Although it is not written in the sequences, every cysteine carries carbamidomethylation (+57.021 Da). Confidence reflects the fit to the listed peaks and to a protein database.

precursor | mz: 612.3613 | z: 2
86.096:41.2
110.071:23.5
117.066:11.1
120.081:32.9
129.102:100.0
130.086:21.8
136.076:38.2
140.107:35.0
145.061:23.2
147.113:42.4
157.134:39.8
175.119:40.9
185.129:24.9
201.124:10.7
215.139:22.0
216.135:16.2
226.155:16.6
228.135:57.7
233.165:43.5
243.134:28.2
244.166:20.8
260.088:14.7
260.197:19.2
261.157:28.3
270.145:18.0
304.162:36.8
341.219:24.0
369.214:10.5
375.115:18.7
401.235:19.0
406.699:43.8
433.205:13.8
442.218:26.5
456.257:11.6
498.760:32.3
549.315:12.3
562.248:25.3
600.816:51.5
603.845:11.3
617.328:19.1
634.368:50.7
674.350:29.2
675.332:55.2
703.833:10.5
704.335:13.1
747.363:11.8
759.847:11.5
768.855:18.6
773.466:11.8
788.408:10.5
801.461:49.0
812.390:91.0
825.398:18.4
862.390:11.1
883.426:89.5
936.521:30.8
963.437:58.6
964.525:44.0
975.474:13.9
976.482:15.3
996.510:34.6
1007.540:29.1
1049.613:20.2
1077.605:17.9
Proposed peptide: RYLSPK(prop)YIK - 0.90
Calculated monoisotopic mass: 1222.7074 Da; Precursor error: +0.5 ppm; Share of listed intensity explained: 23%; Observed mass: 1222.708 Da; Residues whose order the peaks leave open: R1-K6
What each peak is: 86.096 (immonium L/I), 129.102 (y1-H2O), 130.086 (y1-NH3), 136.076 (immonium Y), 147.113 (y1), 260.197 (y2), 401.235 (b6^2+), 603.845 (p-NH3^2+), 773.466 (a6), 801.461 (b6), 964.525 (b7), 1049.613 (y8-H2O), 1077.605 (b8)

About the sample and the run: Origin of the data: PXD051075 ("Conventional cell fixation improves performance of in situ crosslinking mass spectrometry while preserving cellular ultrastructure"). The study covers Escherichia coli and Homo sapiens. Conditions of this sample: strain: A549; material: cells; treatment: 4% formaldehyde fixation; dose: 1 mM labeling reagent; time: 30 min labeling; medium: Ham's F-12K with 10% FBS. Peptides were produced with trypsin as the protease. Instrument: Orbitrap Eclipse, HCD.